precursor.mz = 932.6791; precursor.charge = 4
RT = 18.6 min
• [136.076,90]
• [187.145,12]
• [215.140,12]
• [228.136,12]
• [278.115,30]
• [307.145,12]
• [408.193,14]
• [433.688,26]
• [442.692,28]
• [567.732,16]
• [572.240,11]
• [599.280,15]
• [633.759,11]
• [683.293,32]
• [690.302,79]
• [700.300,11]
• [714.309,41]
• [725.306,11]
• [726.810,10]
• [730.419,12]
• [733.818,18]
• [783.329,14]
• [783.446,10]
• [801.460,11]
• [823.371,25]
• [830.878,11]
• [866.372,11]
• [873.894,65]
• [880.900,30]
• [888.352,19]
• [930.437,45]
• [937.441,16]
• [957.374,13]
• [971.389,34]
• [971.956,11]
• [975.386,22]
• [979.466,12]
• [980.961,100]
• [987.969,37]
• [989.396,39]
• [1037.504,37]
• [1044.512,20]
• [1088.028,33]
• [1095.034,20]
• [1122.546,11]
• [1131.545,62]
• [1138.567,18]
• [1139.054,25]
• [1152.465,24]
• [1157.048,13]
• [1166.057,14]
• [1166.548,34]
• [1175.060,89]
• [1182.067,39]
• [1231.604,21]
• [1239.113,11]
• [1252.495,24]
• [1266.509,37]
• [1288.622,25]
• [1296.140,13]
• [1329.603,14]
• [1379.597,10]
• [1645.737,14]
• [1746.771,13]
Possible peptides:
1. TPQNSADC(+71.04)TYNLSSTLTLTSTQYNSHKEYTC(+57.02)K [likely]
2. PTQNSADC(+71.04)TYNLSSTLTLTSTQYNSHKEYTC(+57.02)K [unlikely]
The order of two neighbouring residues is in doubt.
Observed mass: 3726.687 Da
Annotated peaks (best match):
mz,ion
307.145,y2
408.193,y3
700.300,y5
1329.603,y10
1645.737,y13
823.371,y13^2
1746.771,y14
873.894,y14^2
930.437,y15^2
980.961,y16^2
1037.504,y17^2
1088.028,y18^2
1131.545,y19^2
1175.060,y20^2
1231.604,y21^2
1288.622,y22^2
599.280,b6
714.309,b7
888.352,b8
989.396,b9
1152.465,b10
1266.509,b11
1379.597,b12
971.956,y16-H2O^2
1122.546,y19-H2O^2
1166.057,y20-H2O^2
971.389,b9-H2O
187.145,int(TL-CO)
215.140,int(TL)
228.136,int(NL)
278.115,int(YN)
136.076,immonium Y

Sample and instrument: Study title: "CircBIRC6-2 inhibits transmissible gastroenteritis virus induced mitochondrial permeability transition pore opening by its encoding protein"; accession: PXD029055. Sample species: Sus scrofa domesticus. Experimental condition: strain: IPEC-J2; material: cells; genotype: overexpression of Flag-BIRC6-236aa; treatment: TGEV infection; dose: 1 MOI; time: 12 h after infection; extract: anti-Flag immunoprecipitate. Enzyme used for proteolysis: trypsin. The spectra come from Orbitrap Fusion Lumos, and fragmentation was by HCD.